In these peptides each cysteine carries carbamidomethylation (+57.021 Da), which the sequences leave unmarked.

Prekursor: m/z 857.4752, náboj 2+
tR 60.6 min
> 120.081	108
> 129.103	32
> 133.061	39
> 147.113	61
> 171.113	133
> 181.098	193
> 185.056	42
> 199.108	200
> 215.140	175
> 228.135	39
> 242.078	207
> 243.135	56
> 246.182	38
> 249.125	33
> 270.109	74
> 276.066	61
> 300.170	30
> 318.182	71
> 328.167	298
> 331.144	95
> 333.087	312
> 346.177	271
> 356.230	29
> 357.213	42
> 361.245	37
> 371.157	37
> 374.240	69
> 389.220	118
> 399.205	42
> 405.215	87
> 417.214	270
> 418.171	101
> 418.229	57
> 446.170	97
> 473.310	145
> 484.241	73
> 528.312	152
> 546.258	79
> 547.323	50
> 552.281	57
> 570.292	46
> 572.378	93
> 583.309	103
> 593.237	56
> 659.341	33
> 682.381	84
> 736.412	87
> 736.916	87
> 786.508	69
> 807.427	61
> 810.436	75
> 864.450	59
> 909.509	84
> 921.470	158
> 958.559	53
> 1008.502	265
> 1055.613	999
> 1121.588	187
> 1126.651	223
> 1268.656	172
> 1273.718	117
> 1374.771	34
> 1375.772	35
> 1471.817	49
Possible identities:
1. EIPTFAPGDTIVVQVK | 99%
Modified residues: none
Chemical formula: C79H128N18O24
Monoisotopic mass: 1712.9349 Da
Share of listed intensity explained: 54%
Cleavages seen: 12 of 15
Order not fixed by the main ion series: E1-I2, G8-D9, T10-I11
Assigned peaks:
m/z 120.081: immonium F
m/z 129.103: y1-H2O
m/z 147.113: y1
m/z 215.140: a2
m/z 243.135: b2
m/z 246.182: y2
m/z 270.109: int PGD
m/z 328.167: int PTF-H2O
m/z 346.177: int PTF
m/z 356.230: y3-H2O
m/z 357.213: y3-NH3
m/z 371.157: int PGDT
m/z 374.240: y3
m/z 417.214: int PTFA
m/z 473.310: y4
m/z 484.241: int PGDTI
m/z 528.312: y10++
m/z 570.292: b5-H2O
m/z 572.378: y5
m/z 583.309: int PGDTIV
m/z 659.341: b6
m/z 736.412: y14++
m/z 736.916: y14++ isotope
m/z 786.508: y7
m/z 958.559: y9
m/z 1055.613: y10
m/z 1126.651: y11
m/z 1273.718: y12
m/z 1374.771: y13
m/z 1375.772: y13 isotope
m/z 1471.817: y14
Likely co-fragmented peptide: DCGLFLSGGPYGETIK/2 at m/z 857.41, with b2 276.066, b3 333.087, y3 361.245, b4 446.170, b5 593.237, y7 807.427, y8 864.450, y9 921.470, y10 1008.502, y11 1121.588, y12 1268.656

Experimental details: Apoplastic fluid or o-chlorophenol-extracted culture medium proteins (or gel pieces) reduced with TCEP, alkylated, Lys-C/trypsin digested, C18 desalted; flagellin digests extracted without trypsin. Nano-LC C18, Q Exactive DDA, HCD top10. Sample details: organism: Arabidopsis thaliana; strain: Columbia; material: submerged culture medium; genotype: wild type; medium: B5 liquid medium with 1% sucrose; extract: Lys-C/trypsin digest. Digested with trypsin. These are HCD spectra acquired on Q Exactive.